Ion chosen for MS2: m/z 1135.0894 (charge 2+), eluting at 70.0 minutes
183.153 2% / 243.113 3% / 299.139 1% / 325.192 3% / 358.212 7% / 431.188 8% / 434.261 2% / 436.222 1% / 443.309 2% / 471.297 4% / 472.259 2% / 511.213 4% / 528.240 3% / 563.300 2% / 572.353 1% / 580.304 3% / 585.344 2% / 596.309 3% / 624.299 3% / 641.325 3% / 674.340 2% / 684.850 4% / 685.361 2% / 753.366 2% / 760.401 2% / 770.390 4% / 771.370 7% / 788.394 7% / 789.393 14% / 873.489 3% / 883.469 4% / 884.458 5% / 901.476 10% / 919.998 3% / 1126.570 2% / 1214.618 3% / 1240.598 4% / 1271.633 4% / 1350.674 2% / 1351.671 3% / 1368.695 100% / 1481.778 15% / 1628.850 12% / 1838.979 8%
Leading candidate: TSQNPIFIPGPTNIPEEMRK, probability 99%
Modified residues: none
Molecular formula: C100H161N27O31S
Precursor mass error: +3.1 ppm
Share of listed intensity explained: 86%
Bond coverage: 9 of 19
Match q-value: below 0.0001
Protein: L-aspartate--glyoxylate aminotransferase (bhcA, A1B8Z3)
Position in protein: 2-21
Taxon: Paracoccus denitrificans
Measured neutral mass: 2268.164 Da
Ion assignments:
358.212: internal-PIF
431.188: b4
471.297: internal-PIFI
511.213: b5-NH3
528.240: b5
563.300: y4
624.299: b6-NH3
641.325: b6
684.850: y12++
760.401: a7
770.390: b7-H2O
771.370: b7-NH3
788.394: b7
789.393: y6
883.469: b8-H2O
884.458: b8-NH3
901.476: b8
919.998: y16++
1126.570: precursor-NH3++
1214.618: y10
1271.633: y11
1350.674: b13-NH3
1351.671: y12-NH3
1368.695: y12
1481.778: y13
1628.850: y14
1838.979: y16

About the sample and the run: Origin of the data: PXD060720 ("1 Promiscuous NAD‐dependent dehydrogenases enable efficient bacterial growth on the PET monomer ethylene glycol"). The material is from Paracoccus denitrificans SD1. Sample conditions: material: cells. Enzymatic digestion was performed using trypsin. Data were collected with HCD fragmentation on Orbitrap Exploris 480.